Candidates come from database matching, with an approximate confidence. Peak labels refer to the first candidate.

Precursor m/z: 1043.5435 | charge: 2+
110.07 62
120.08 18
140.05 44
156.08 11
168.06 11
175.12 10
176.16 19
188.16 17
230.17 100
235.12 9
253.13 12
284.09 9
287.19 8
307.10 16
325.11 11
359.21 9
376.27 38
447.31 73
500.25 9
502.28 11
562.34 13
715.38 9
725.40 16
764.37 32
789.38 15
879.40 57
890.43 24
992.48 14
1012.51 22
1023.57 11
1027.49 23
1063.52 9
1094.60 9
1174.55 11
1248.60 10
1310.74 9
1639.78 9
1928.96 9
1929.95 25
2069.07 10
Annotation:
  376.27 y1
  447.31 y2
  562.34 y3
  725.40 y4
  1023.57 y7
  1094.60 y8
  287.19 b1
  502.28 b3
  764.37 b5
  879.40 b6
  992.48 b7
  1063.52 b8
  1248.60 b10
  1639.78 b13
  120.08 F immonium
  230.17 whole tag
Proposed peptide: [+229.1629]-GNTFDDIAGQIYDAK[+229.1629]
Certainty: 0.99
Competing matches: nothing close
Mods: a TMT 6/10/11-plex tag on the N-terminus and a TMT 6/10/11-plex tag on K15
Elemental formula: C87[13C]8H146N20[15N]2O30
Calculated mass: 2085.0784 Da
Error: -2.9 ppm
Intensity explained: 51%
Source protein: Uncharacterized protein (NEMVEDRAFT_v1g207976, A7S7G8)
Protein positions: 730-744
Measured neutral mass: 2085.072 Da
Order not shown by the fragments: N2-T3, F4-D5, G9-Q10

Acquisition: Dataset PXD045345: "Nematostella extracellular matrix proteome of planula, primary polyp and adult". Sample origin: Nematostella vectensis. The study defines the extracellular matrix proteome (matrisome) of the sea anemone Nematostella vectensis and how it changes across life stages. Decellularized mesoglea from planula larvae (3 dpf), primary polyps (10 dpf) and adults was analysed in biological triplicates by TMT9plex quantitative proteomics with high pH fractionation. The sample: material: decellularized mesoglea (extracellular matrix). Proteins were digested with trypsin. Instrument for these spectra: Q Exactive.